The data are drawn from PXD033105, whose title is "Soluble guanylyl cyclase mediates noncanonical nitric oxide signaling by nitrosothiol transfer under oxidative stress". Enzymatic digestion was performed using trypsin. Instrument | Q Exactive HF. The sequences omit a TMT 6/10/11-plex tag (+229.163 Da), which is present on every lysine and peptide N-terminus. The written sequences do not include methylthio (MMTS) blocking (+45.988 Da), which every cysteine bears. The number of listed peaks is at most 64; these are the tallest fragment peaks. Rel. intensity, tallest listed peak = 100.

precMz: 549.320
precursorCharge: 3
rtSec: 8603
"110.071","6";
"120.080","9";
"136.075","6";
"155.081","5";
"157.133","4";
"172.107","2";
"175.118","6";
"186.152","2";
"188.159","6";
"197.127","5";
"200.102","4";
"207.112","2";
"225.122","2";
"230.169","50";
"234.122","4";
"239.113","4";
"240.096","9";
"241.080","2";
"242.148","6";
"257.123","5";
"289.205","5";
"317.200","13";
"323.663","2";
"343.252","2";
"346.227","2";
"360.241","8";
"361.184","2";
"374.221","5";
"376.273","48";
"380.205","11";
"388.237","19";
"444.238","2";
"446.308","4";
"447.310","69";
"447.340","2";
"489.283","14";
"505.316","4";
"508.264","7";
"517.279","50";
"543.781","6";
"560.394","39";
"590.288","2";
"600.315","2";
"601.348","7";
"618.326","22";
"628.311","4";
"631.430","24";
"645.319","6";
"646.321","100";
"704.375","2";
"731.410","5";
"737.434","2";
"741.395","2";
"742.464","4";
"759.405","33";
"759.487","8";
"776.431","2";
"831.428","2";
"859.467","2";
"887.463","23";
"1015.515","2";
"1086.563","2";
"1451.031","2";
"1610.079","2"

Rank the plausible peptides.
SAEELQQALAK
Probability: 99%

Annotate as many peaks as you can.
172.107 (QA-CO internal) | 200.102 (QA internal) | 230.169 (intact tag) | 242.148 (LQ internal) | 257.123 (QQ internal) | 289.205 (a1) | 317.200 (b1) | 360.241 (a2) | 376.273 (y1) | 388.237 (b2) | 447.310 (y2) | 489.283 (a3) | 517.279 (b3) | 560.394 (y3) | 618.326 (a4) | 628.311 (b4-H2O) | 631.430 (y4) | 646.321 (b4) | 731.410 (a5) | 741.395 (b5-H2O) | 742.464 (y5-NH3) | 759.405 (b5) | 759.487 (y5) | 859.467 (a6) | 887.463 (b6) | 1015.515 (b7) | 1086.563 (b8)